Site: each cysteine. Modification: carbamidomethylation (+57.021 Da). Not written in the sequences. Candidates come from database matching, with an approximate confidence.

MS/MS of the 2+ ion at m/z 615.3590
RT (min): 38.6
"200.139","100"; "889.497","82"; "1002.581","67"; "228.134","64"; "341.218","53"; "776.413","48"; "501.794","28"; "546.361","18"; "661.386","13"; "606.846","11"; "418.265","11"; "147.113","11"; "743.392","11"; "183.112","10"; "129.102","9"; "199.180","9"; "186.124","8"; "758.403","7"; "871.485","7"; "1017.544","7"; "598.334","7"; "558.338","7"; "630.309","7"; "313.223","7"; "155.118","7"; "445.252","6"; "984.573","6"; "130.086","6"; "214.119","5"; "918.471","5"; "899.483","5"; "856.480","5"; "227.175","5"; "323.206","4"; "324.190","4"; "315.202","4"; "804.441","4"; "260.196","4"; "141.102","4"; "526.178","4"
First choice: NLLIDDKGTIK
Estimated probability: 99%
Mods: none; Calculated mass: 1228.7027 Da; Mass error: +0.6 ppm; Backbone bonds with an ion: 9 of 10; Source protein: Cyclin-dependent kinase 1 (CDK1, P06493); Protein's organism: Homo sapiens; Precursor neutral mass: 1228.703 Da
Peaks accounted for: a2 at 200.139 | y8 at 889.497 | y9 at 1002.581 | b2 at 228.134 | b3 at 341.218 | y7 at 776.413 | y9²⁺ at 501.794 | y5 at 546.361 | y6 at 661.386 | precursor-NH3²⁺ at 606.846 | y4 at 418.265 | y1 at 147.113 | y1-H2O at 129.102 | int(LL-CO) at 199.180 | int(KG) at 186.124 | y7-H2O at 758.403 | y8-H2O at 871.485 | y10²⁺ at 558.338 | a3 at 313.223 | y8²⁺ at 445.252 | y9-H2O at 984.573 | y1-NH3 at 130.086 | int(LL) at 227.175 | b3-H2O at 323.206 | b3-NH3 at 324.190 | y2 at 260.196

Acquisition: The sample comes from Homo sapiens. The fragmentation method was HCD.